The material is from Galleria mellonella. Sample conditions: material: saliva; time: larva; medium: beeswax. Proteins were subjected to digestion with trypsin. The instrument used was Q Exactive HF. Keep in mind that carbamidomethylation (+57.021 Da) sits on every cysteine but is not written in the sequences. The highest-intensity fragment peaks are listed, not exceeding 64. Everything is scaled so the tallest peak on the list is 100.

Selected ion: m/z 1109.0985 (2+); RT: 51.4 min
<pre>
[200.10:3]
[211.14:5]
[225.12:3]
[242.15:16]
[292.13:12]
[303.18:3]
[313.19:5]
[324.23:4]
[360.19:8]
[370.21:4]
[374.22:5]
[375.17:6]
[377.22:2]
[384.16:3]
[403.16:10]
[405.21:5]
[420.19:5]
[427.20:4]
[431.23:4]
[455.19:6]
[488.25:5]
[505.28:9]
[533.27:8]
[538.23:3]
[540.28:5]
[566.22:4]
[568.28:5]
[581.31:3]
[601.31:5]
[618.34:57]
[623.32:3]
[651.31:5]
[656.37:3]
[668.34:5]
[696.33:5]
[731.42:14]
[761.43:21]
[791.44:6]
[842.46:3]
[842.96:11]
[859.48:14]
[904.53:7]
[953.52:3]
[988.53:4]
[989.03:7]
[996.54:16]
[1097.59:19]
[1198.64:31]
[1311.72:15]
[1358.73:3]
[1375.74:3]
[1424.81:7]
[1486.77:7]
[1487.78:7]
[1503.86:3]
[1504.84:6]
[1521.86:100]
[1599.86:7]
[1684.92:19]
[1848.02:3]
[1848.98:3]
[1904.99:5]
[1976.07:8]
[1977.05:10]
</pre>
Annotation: 303.18 y2 | 374.22 y3 | 618.34 y5 | 731.42 y6 | 859.48 y7 | 996.54 y8 | 1097.59 y9 | 1198.64 y10 | 1311.72 y11 | 656.37 y11++ | 1424.81 y12 | 1521.86 y13 | 761.43 y13++ | 1684.92 y14 | 842.96 y14++ | 1904.99 y16 | 988.53 y17++ | 242.15 b2 | 313.19 b3 | 370.21 b4 | 533.27 b5 | 696.33 b6 | 1486.77 b13 | 1599.86 b14 | 601.31 y5-NH3 | 842.46 y7-NH3 | 1503.86 y13-H2O | 1504.84 y13-NH3 | 225.12 b2-NH3 | 505.28 a5 | 668.34 a6 | 200.10 internal-QA | 211.14 internal-PL | 292.13 internal-AGY | 324.23 internal-PLL | 384.16 internal-GYY | 420.19 internal-QAGY | 455.19 internal-AGYY | 989.03 y17++ M+1 | 1487.78 b13 M+1
Likeliest peptide: LQAGYYPLLTTHQIPFAQR [almost certain]
Elemental formula: C104H157N27O27
Theoretical neutral mass: 2216.1742 Da
Mass error: +3.7 ppm
Matched intensity: 80%
Cleavages seen: 15 of 18
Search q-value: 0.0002
Protein match: Arylphorin-like (LOC113516215, A0ABM3N0F0)
Species: Galleria mellonella
Order not fixed by the main ion series: L1-Q2, P15-F16, Q18-R19